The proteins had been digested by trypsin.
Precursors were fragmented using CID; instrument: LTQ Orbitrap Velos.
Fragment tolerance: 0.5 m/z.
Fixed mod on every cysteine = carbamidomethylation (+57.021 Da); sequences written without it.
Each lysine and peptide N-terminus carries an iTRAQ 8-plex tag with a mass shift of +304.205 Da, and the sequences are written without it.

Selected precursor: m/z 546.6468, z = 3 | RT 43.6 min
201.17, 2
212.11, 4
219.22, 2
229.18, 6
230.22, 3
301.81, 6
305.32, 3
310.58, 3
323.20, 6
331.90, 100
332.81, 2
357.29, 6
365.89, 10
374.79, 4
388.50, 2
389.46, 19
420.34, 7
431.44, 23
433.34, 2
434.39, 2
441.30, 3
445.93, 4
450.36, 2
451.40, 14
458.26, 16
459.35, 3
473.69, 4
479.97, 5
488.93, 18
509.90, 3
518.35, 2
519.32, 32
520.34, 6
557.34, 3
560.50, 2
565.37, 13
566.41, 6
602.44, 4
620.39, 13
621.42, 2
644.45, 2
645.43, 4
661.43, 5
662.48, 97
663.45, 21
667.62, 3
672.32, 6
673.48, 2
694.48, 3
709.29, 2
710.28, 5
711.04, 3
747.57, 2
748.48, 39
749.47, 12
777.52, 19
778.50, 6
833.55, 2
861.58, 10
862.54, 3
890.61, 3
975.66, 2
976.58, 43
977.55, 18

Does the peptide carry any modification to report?
None to report.

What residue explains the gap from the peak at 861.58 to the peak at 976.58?
With a residue mass of 115.03, aspartate (D) matches the gap of 115.00.

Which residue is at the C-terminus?
K = lysine.

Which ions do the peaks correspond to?
  451.40 y1
  565.37 y2
  662.48 y3
  331.90 y3²⁺
  777.52 y4
  389.46 y4²⁺
  890.61 y5
  445.93 y5²⁺
  509.90 y6²⁺
  420.34 b1
  519.32 b2
  620.39 b3
  748.48 b4
  374.79 b4²⁺
  861.58 b5
  431.44 b5²⁺
  976.58 b6
  488.93 b6²⁺
  433.34 y1-H2O
  645.43 y3-NH3
  602.44 b3-H2O
  365.89 b4-H2O²⁺
  520.34 b2 iso1
  566.41 y2 iso1
  621.42 b3 iso1
  663.45 y3 iso1
  749.47 b4 iso1
  778.50 y4 iso1
  862.54 b5 iso1
  977.55 b6 iso1

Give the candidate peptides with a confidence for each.
DVTQLDPNK (secure)